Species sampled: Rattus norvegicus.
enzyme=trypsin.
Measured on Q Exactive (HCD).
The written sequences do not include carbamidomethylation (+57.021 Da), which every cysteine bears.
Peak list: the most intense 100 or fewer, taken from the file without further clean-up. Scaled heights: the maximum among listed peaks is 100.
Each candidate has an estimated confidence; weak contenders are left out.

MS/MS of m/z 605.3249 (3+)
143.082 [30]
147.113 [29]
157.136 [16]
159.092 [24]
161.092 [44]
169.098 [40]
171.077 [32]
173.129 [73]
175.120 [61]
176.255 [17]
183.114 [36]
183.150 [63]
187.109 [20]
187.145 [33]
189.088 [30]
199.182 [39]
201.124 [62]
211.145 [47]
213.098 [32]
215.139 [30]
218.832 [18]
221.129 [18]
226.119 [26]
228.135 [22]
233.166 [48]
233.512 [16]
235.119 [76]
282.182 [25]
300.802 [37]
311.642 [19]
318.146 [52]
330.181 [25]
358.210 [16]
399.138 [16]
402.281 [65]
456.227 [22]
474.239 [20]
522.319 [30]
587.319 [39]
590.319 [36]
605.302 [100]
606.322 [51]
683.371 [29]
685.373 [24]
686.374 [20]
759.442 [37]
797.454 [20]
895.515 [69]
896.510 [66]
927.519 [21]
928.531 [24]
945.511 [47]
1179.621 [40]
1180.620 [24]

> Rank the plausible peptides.
STFLSVPHWIEDVRK - 99%

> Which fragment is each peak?
147.113: y1 | 159.092: W immonium | 161.092: a2 | 171.077: b2-H2O | 189.088: b2 | 318.146: b3-H2O | 402.281: y3 | 590.319: y9²⁺ | 683.371: y11²⁺ | 759.442: y6 | 927.519: y7-H2O | 945.511: y7 | 1179.621: y9 | 1180.620: y9 isotope

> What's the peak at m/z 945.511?
The m/z 945.511 peak is y7, meaning the last 7 residues (WIEDVRK), charge 1+.